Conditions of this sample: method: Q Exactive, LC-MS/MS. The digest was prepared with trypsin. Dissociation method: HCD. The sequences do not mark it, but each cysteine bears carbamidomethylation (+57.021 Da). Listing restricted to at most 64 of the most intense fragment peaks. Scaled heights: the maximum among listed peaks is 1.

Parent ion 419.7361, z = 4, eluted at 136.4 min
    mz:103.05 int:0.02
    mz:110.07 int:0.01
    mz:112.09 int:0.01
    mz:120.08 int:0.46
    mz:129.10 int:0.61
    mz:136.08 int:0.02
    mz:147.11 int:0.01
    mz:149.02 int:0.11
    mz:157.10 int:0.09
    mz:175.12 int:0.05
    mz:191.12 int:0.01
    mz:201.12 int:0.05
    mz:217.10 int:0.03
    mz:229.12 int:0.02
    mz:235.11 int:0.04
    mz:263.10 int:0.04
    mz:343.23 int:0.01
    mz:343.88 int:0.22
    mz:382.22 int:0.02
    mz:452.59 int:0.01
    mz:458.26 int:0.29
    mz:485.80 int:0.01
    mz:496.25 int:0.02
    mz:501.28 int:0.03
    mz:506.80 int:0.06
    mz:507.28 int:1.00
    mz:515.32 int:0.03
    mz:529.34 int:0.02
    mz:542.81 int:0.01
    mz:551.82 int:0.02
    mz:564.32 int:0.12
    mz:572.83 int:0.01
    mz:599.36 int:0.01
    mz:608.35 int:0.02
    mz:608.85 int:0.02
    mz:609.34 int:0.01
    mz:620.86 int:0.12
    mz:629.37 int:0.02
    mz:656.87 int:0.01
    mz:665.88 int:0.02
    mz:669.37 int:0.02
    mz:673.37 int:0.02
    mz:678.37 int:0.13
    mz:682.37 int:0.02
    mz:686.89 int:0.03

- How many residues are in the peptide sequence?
  14 residues in total.

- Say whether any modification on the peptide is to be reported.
  None.

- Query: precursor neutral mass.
  The expression (m/z − 1.00728) × 4 evaluates to 1674.915 Da.

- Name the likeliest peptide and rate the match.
  GVFDLDSTRRILQR - secure

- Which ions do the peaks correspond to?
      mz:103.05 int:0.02 ?
    mz:110.07 int:0.01 ?
    mz:112.09 int:0.01 R-NH3 immonium
    mz:120.08 int:0.46 F immonium
    mz:129.10 int:0.61 a2
    mz:136.08 int:0.02 ?
    mz:147.11 int:0.01 ?
    mz:149.02 int:0.11 ?
    mz:157.10 int:0.09 b2
    mz:175.12 int:0.05 y1
    mz:191.12 int:0.01 ?
    mz:201.12 int:0.05 int DL-CO
    mz:217.10 int:0.03 ?
    mz:229.12 int:0.02 int DL
    mz:235.11 int:0.04 int FD-CO
    mz:263.10 int:0.04 int FD
    mz:343.23 int:0.01 y5++
    mz:343.88 int:0.22 y8+++
    mz:382.22 int:0.02 y9+++
    mz:452.59 int:0.01 ?
    mz:458.26 int:0.29 y11+++
    mz:485.80 int:0.01 ?
    mz:496.25 int:0.02 b9++
    mz:501.28 int:0.03 b13+++
    mz:506.80 int:0.06 y8-NH3++
    mz:507.28 int:1.00 y12+++
    mz:515.32 int:0.03 y8++
    mz:529.34 int:0.02 y4
    mz:542.81 int:0.01 ?
    mz:551.82 int:0.02 ?
    mz:564.32 int:0.12 y9-NH3++
    mz:572.83 int:0.01 y9++
    mz:599.36 int:0.01 ?
    mz:608.35 int:0.02 ?
    mz:608.85 int:0.02 ?
    mz:609.34 int:0.01 ?
    mz:620.86 int:0.12 y10-NH3++
    mz:629.37 int:0.02 y10++
    mz:656.87 int:0.01 ?
    mz:665.88 int:0.02 ?
    mz:669.37 int:0.02 ?
    mz:673.37 int:0.02 ?
    mz:678.37 int:0.13 b12-H2O++
    mz:682.37 int:0.02 ?
    mz:686.89 int:0.03 y11++

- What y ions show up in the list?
  y1, y4, y5, y8, y9, y10, y11 and y12.

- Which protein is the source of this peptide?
  Probable imidazolonepropionase (AMDHD1, Q96NU7), residues 236 to 249.

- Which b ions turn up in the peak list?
  b2, b9 and b13.